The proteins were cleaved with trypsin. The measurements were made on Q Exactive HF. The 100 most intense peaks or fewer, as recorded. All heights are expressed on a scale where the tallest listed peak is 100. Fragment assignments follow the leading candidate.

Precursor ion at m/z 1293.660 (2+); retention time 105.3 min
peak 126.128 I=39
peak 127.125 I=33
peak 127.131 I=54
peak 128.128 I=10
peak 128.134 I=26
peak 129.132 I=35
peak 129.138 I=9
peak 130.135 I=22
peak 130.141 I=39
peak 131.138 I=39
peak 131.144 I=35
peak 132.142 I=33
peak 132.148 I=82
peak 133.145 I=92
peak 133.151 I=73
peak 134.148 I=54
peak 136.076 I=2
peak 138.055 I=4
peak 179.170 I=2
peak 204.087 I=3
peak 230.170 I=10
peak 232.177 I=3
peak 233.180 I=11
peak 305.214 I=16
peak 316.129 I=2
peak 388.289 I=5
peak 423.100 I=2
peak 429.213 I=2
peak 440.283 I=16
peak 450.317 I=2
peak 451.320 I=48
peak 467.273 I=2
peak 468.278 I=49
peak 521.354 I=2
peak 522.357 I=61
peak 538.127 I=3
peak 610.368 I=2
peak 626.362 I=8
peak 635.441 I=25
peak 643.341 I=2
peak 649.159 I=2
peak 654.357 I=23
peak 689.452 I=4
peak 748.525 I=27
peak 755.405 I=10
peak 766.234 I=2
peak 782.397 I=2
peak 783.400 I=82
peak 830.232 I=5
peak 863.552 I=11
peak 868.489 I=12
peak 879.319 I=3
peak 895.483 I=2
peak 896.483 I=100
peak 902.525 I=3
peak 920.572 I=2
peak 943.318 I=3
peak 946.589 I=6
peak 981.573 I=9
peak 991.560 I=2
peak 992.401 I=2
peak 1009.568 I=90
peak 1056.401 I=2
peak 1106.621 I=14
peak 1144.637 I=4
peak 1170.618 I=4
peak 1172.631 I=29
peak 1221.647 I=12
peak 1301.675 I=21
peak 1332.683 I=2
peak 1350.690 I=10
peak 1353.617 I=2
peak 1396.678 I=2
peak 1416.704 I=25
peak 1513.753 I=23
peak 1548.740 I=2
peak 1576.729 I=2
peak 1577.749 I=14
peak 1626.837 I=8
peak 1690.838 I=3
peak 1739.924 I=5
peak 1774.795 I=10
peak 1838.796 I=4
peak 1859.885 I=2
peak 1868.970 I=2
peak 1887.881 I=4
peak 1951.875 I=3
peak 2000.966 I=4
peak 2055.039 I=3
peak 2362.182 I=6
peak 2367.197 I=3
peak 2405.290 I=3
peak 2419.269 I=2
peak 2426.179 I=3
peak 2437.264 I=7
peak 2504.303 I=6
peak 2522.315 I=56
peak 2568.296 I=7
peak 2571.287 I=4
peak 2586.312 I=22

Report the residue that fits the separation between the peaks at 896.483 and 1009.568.
They sit 113.085 apart, and that matches leucine or isoleucine (L/I) (residue mass 113.084).

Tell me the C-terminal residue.
Lysine, K.

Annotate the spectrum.
451.320 -> y1 +K(tmtpro) | 522.357 -> y2 +A | 635.441 -> y3 +I | 748.525 -> y4 +L | 863.552 -> y5 +D | 1170.618 -> y7 +C(cam)M(ox) | 1577.749 -> y10 +YED | 1690.838 -> y11 +I | 468.278 -> b1 +(tmtpro)-Y | 654.357 -> b2 +W | 783.400 -> b3 +E | 896.483 -> b4 +L | 1009.568 -> b5 +I | 1172.631 -> b6 +Y | 1301.675 -> b7 +E | 1416.704 -> b8 +D | 1576.729 -> b9 +C(cam) | 1838.796 -> b11 +M(ox)D | 1951.875 -> b12 +L | 946.589 -> y6-CH4SO | 1106.621 -> y7-CH4SO | 1221.647 -> y8-CH4SO | 1350.690 -> y9-CH4SO | 1396.678 -> y9-H2O | 1513.753 -> y10-CH4SO | 1626.837 -> y11-CH4SO | 1739.924 -> y12-CH4SO | 1868.970 -> y13-CH4SO | 2055.039 -> y14-CH4SO | 991.560 -> b5-H2O | 1774.795 -> b11-CH4SO | 1887.881 -> b12-CH4SO | 2000.966 -> b13-CH4SO | 440.283 -> a1 | 626.362 -> a2 | 755.405 -> a3 | 868.489 -> a4 | 981.573 -> a5 | 1144.637 -> a6 | 1548.740 -> a9 | 2586.312 -> p | 316.129 -> WE internal | 423.100 -> DC(cam)M(ox) internal | 429.213 -> WEL internal | 538.127 -> DC(cam)M(ox)D internal | 136.076 -> imm(Y) | 305.214 -> whole tag | 126.128 -> reporter | 127.125 -> reporter | 127.131 -> reporter | 128.128 -> reporter | 128.134 -> reporter | 129.132 -> reporter | 129.138 -> reporter | 130.135 -> reporter | 130.141 -> reporter | 131.138 -> reporter | 131.144 -> reporter | 132.142 -> reporter | 132.148 -> reporter | 133.145 -> reporter | 133.151 -> reporter | 134.148 -> reporter

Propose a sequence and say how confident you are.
{"(tmtpro)-YWELIYEDC(cam)M(ox)DLIAK(tmtpro)": "very strong"}

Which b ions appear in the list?
b1, b2, b3, b4, b5, b6, b7, b8, b9, b11 and b12.

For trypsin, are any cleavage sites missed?
No, none.